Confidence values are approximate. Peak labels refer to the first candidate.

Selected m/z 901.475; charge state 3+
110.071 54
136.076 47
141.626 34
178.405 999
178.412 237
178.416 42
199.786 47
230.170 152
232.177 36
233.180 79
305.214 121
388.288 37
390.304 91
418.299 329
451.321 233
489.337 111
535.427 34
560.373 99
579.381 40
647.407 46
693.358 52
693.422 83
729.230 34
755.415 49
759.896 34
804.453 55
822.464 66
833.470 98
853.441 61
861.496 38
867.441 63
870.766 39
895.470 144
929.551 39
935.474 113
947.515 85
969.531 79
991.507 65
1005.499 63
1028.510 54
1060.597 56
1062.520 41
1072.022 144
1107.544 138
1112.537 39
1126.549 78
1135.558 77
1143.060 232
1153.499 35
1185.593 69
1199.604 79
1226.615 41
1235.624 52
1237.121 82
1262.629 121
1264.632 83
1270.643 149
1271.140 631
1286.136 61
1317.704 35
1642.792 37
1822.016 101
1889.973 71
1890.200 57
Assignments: nothing assigned
Candidates: unidentified

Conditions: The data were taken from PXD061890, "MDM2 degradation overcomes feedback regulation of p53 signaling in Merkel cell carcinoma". Sample organism: Homo sapiens. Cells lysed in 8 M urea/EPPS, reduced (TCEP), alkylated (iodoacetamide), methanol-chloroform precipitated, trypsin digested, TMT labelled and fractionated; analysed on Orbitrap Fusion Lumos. Proteins were proteolysed with trypsin. Instrument used: Orbitrap Fusion Lumos. Fragmentation used: HCD.